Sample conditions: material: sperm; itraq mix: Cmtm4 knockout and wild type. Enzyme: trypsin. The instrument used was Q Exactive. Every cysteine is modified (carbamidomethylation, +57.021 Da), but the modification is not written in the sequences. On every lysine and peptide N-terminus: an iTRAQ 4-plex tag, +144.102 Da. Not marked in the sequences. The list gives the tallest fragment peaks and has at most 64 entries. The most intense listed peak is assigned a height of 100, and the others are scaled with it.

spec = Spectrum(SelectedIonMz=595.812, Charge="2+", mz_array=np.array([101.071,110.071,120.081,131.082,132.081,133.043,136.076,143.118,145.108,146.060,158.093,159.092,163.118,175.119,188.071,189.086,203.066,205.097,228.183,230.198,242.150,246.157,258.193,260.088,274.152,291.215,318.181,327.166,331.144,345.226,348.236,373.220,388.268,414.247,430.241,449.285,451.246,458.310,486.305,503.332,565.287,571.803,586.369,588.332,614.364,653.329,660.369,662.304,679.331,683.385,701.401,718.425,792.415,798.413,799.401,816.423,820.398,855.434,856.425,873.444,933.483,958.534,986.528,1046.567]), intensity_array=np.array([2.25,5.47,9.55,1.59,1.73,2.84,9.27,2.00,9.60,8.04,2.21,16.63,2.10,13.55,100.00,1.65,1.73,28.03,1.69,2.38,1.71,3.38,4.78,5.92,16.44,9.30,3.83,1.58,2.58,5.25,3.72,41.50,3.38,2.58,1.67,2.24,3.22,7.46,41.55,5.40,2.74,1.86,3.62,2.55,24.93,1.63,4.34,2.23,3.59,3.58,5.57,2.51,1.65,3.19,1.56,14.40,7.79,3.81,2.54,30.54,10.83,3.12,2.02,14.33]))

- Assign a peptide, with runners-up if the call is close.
  EVIQSDGLW 99%

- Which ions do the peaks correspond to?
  {"Imm-Q": 101.071, "cleaved tag": 145.108, "Imm-W": 159.092, "internal-SD": 203.066, "y1": 205.097, "internal-IQ": 242.150, "a1": 246.157, "internal-SDG": 260.088, "b1": 274.152, "y2": 318.181, "a2": 345.226, "b2": 373.220, "a3": 458.310, "b3": 486.305, "a4": 586.369, "b4": 614.364, "b5-H2O": 683.385, "b5": 701.401, "b6-H2O": 798.413, "b6-NH3": 799.401, "b6": 816.423, "b7-H2O": 855.434, "b7-NH3": 856.425, "b7": 873.444, "a8": 958.534, "b8": 986.528}

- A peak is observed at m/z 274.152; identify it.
  The m/z 274.152 peak is b1, meaning the first residue (E), charge 1+.

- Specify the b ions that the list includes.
  b1, b2, b3, b4, b5, b6, b7 and b8.

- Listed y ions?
  y1 and y2.

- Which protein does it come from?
  Protein disulfide-isomerase A6 (Pdia6, Q922R8), residues 38 to 46.